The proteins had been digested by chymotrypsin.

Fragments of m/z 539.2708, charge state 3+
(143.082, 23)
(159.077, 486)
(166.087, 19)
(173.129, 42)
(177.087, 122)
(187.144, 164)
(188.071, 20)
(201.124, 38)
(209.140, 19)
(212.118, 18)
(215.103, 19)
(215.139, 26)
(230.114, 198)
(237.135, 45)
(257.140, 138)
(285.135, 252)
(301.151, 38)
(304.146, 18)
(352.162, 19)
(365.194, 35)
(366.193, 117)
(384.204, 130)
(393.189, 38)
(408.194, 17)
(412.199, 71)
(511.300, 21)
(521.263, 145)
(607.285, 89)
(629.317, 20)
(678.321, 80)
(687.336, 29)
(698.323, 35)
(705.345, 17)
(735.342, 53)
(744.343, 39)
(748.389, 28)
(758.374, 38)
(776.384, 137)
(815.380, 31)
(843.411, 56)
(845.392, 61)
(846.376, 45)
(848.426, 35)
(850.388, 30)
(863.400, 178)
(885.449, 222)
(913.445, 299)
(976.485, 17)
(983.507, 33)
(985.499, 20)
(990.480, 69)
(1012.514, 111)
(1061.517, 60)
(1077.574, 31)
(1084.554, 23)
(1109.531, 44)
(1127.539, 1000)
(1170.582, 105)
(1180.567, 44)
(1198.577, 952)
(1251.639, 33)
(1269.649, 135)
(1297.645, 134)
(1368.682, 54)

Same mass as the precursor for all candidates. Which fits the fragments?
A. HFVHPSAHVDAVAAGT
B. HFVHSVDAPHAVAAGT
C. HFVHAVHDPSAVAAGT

Best fit: A

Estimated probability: 99%
Fragment matches:
y2 177.087
b2 285.135
b3 384.204
b4 521.263
b6 705.345
b7 776.384
b8 913.445
b9 1012.514
b10 1127.539
b11 1198.577
b12 1297.645
b13 1368.682
y2-H2O 159.077
y3-H2O 230.114
y4-H2O 301.151
b3-H2O 366.193
b6-H2O 687.336
b7-H2O 758.374
b10-H2O 1109.531
b11-H2O 1180.567
a2 257.140
a7 748.389
a8 885.449
a11 1170.582
a12 1269.649
internal AA 143.082
internal VH-CO 209.140
internal VD 215.103
internal VH 237.135
internal HVD 352.162
internal HPSA 393.189
internal PSAHVD 607.285